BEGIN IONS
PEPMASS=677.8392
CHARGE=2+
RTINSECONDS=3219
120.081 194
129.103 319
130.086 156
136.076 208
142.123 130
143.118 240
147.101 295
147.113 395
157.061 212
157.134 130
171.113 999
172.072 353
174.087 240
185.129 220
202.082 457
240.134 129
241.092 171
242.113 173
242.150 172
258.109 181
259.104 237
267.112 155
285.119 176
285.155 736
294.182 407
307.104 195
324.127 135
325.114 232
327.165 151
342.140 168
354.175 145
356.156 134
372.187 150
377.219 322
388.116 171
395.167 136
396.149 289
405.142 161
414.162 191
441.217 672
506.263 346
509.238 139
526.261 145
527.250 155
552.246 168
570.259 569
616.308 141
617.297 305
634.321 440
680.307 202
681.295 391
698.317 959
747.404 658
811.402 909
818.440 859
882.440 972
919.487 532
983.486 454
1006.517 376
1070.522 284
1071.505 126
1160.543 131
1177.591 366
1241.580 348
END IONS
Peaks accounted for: 147.113: y1, 294.182: y2, 441.217: y3, 570.259: y4, 698.317: y5, 811.402: y6, 882.440: y7, 983.486: y8, 1070.522: y9, 1241.580: y11, 171.113: b2, 285.155: b3, 372.187: b4, 129.103: y1-H2O, 130.086: y1-NH3, 377.219: y3-CH4SO, 506.263: y4-CH4SO, 552.246: y4-H2O, 634.321: y5-CH4SO, 680.307: y5-H2O, 681.295: y5-NH3, 747.404: y6-CH4SO, 818.440: y7-CH4SO, 919.487: y8-CH4SO, 1006.517: y9-CH4SO, 1177.591: y11-CH4SO, 354.175: b4-H2O, 526.261: b6-H2O, 527.250: b6-NH3, 143.118: a2, 157.134: internal-AI-CO, 172.072: internal-GN, 174.087: internal-NS-CO, 185.129: internal-AI, 202.082: internal-NS, 241.092: internal-GNS-H2O, 242.150: internal-IQ, 258.109: internal-QE, 259.104: internal-GNS, 405.142: internal-QEM(ox), 120.081: Imm-F
ID: IGNSTAIQEM(ox)FK
Confidence: 99%
Other candidates: nothing close
Monoisotopic mass: 1353.6599 Da | Bond coverage: 11 of 11 | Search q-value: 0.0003 | Protein match: Tubulin beta-1/beta-2 chain (TUBB1, P04690) | Observed mass: 1353.664 Da | Peptide ends: one end was not made by the enzyme

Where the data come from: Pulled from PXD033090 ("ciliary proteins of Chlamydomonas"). Organism(s): Chlamydomonas reinhardtii. Cilia isolated by pH shock deciliation and sucrose gradient; RIPA lysis, acetone precipitation, reduction/alkylation, trypsin digestion in SDC; nano-LC C18 (EASY-nLC1200) on Q Exactive HF-X, DDA top 20 HCD; label-free quantification. Sample conditions: strain: 21gr (CC-1690, mt+); genotype: wild type; material: cilia. Proteolysis was carried out with trypsin. The fragmentation method was HCD.